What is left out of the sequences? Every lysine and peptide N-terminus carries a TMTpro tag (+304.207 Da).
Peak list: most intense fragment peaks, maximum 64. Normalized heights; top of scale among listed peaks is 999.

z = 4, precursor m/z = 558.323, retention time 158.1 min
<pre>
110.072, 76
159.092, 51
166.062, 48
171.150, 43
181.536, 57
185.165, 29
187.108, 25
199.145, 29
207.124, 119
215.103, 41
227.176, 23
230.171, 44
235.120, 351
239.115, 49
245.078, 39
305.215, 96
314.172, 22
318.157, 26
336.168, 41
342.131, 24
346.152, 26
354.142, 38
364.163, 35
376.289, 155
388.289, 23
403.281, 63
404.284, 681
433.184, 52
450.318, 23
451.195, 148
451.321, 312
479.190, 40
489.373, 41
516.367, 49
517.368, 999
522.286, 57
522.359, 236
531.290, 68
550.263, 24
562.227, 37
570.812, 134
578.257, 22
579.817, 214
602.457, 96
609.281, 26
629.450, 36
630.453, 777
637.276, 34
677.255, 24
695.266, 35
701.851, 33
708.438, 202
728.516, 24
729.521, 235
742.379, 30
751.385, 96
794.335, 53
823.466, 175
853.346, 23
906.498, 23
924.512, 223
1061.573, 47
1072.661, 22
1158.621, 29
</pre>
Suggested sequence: VLLVVDEPHTDWAK [confident]
Mods: only the fixed ones | Theoretical neutral mass: 2229.2654 Da | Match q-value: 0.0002 | Residues whose order the peaks leave open: D6-E7
Peaks accounted for:
<pre>
110.072, 76 immonium H
159.092, 51 immonium W
166.062, 48 n/a
171.150, 43 int. VV-CO
181.536, 57 n/a
185.165, 29 n/a
187.108, 25 int. VD-CO
199.145, 29 int. VV
207.124, 119 int. PH-CO
215.103, 41 int. VD
227.176, 23 int. LL
230.171, 44 n/a
235.120, 351 int. PH
239.115, 49 int. HT
245.078, 39 int. DE
305.215, 96 tag ion
314.172, 22 int. VVD
318.157, 26 int. PHT-H2O
336.168, 41 int. PHT
342.131, 24 int. DEP
346.152, 26 int. EPH-H2O
354.142, 38 int. HTD
364.163, 35 int. EPH
376.289, 155 a1
388.289, 23 n/a
403.281, 63 n/a
404.284, 681 b1
433.184, 52 n/a
450.318, 23 n/a
451.195, 148 int. PHTD
451.321, 312 y1
479.190, 40 int. DEPH
489.373, 41 a2
516.367, 49 n/a
517.368, 999 b2
522.286, 57 y6-H2O^2+
522.359, 236 y2
531.290, 68 y6^2+
550.263, 24 n/a
562.227, 37 n/a
570.812, 134 y7-H2O^2+
578.257, 22 n/a
579.817, 214 y7^2+
602.457, 96 a3
609.281, 26 n/a
629.450, 36 n/a
630.453, 777 b3
637.276, 34 int. PHTDW
677.255, 24 n/a
695.266, 35 n/a
701.851, 33 y9^2+
708.438, 202 y3
728.516, 24 n/a
729.521, 235 b4
742.379, 30 y10-H2O^2+
751.385, 96 y10^2+
794.335, 53 n/a
823.466, 175 y4
853.346, 23 n/a
906.498, 23 y5-H2O
924.512, 223 y5
1061.573, 47 y6
1072.661, 22 b7
1158.621, 29 y7
</pre>

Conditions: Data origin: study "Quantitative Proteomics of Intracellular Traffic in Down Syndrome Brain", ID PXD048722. Sample: Mus musculus. The study asks whether chronic fluoxetine treatment in young adulthood changes the synaptic proteome of the cerebral cortex in the Ts65Dn Down syndrome mouse model compared with euploid littermates. Male trisomic and euploid mice received fluoxetine or water from 28 to 88 days of age (4 per group), and synaptic fractions were compared by multiplexed quantitative proteomics. Conditions of this sample: strain: Ts65Dn x B6C3F1 offspring; material: cerebral cortex synaptic fraction; extract: Triton-insoluble synaptic fraction. The protease used was trypsin. The experiment used Orbitrap Fusion as its mass spectrometer.